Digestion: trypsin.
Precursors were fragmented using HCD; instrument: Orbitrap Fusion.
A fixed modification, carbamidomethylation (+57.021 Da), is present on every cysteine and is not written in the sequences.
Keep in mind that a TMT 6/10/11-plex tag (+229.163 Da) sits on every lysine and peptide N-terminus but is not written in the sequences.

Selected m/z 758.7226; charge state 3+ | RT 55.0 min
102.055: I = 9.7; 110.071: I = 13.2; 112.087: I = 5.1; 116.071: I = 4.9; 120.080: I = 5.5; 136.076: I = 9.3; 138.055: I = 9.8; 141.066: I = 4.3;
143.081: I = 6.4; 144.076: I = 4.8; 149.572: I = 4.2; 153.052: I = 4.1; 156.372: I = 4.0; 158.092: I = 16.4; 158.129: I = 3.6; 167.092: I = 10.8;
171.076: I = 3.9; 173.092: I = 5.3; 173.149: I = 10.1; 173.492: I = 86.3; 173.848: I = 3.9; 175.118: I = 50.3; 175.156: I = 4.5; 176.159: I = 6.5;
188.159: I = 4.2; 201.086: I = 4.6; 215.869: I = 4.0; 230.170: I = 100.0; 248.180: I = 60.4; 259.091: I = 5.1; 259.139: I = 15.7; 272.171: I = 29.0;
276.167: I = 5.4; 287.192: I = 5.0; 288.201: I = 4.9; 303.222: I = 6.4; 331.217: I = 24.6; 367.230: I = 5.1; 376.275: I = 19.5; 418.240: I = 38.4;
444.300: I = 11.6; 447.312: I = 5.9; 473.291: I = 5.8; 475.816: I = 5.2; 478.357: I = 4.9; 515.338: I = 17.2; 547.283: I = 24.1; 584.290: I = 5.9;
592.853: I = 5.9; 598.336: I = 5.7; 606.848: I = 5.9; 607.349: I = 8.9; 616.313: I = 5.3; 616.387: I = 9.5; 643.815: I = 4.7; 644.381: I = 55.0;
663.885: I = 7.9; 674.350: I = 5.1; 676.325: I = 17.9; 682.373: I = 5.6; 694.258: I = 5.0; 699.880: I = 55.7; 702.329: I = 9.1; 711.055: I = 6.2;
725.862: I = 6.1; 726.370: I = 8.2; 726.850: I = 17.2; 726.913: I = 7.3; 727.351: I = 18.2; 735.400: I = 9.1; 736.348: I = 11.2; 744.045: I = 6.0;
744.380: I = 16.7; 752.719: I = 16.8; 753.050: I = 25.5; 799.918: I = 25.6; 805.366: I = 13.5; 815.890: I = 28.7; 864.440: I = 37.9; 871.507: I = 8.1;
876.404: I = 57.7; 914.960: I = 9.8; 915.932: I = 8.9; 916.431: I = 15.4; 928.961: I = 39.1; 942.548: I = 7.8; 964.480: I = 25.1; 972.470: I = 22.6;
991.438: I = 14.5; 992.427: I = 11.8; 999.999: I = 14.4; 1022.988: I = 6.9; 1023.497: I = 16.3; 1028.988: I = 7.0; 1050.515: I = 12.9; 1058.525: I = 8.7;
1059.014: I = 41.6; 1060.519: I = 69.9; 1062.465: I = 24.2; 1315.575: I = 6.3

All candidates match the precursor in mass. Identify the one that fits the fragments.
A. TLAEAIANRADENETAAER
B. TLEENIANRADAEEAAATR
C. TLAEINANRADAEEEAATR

C
Matched b and y ions stand at 14 for A, 11 for B and 28 for C.

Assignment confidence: secure
Annotated peaks:
| m/z | ion |
|---|---|
| 175.118 | y1 |
| 276.167 | y2 |
| 418.240 | y4 |
| 547.283 | y5 |
| 676.325 | y6 |
| 805.366 | y7 |
| 876.404 | y8 |
| 991.438 | y9 |
| 1062.465 | y10 |
| 702.329 | y13²⁺ |
| 815.890 | y15²⁺ |
| 915.932 | y17²⁺ |
| 972.470 | y18²⁺ |
| 331.217 | b1 |
| 444.300 | b2 |
| 515.338 | b3 |
| 644.381 | b4 |
| 871.507 | b6 |
| 942.548 | b7 |
| 606.848 | b9²⁺ |
| 699.880 | b11²⁺ |
| 735.400 | b12²⁺ |
| 799.918 | b13²⁺ |
| 864.440 | b14²⁺ |
| 928.961 | b15²⁺ |
| 964.480 | b16²⁺ |
| 999.999 | b17²⁺ |
| 1050.515 | b18²⁺ |
| 158.092 | y1-NH3 |
| 259.139 | y2-NH3 |
| 1315.575 | y12-NH3 |
| 598.336 | b9-NH3²⁺ |
| 303.222 | a1 |
| 616.387 | a4 |
| 752.719 | parent-H2O³⁺ |
| 753.050 | parent-NH3³⁺ |
| 143.081 | AA internal |
| 173.092 | AT internal |
| 201.086 | AE internal |
| 259.091 | EE internal |
| 102.055 | imm(E) |
| 112.087 | imm(R-NH3) |
| 230.170 | intact tag |
| 916.431 | y17²⁺+i |